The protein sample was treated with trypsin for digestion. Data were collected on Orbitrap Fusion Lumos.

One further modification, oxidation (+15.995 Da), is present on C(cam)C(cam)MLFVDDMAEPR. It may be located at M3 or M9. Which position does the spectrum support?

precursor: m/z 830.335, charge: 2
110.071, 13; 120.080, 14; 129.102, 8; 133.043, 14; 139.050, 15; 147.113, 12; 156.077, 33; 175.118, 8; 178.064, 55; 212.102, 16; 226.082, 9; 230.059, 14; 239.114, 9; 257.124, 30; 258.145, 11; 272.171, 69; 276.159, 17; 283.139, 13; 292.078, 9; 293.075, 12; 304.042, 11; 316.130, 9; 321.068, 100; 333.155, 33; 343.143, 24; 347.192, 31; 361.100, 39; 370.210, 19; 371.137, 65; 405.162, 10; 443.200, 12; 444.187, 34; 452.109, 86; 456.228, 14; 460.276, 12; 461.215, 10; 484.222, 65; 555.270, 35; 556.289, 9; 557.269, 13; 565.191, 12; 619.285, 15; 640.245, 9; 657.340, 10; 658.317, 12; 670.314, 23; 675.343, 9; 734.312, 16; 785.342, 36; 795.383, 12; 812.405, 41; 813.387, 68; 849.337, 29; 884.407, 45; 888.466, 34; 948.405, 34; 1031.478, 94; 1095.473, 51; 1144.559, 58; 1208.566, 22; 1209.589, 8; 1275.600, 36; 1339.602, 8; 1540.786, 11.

The fragment evidence, b3 at 452.109, y8 at 948.405 and y9 at 1095.473, agrees with M9 but not with M3. The modified site is M9, giving C(cam)C(cam)MLFVDDM(ox)AEPR.

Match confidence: 99%
Assignments: 120.08 immonium F; 133.04 a1; 175.12 y1; 272.17 y2; 293.08 a2; 321.07 b2; 405.16 int C(cam)ML; 452.11 b3; 565.19 b4; 619.29 y5; 670.31 y6-CH4SO; 734.31 y6; 785.34 y7-CH4SO; 849.34 y7; 884.41 y8-CH4SO; 948.41 y8; 1031.48 y9-CH4SO; 1095.47 y9; 1144.56 y10-CH4SO; 1208.57 y10; 1275.60 y11-CH4SO; 1339.60 y11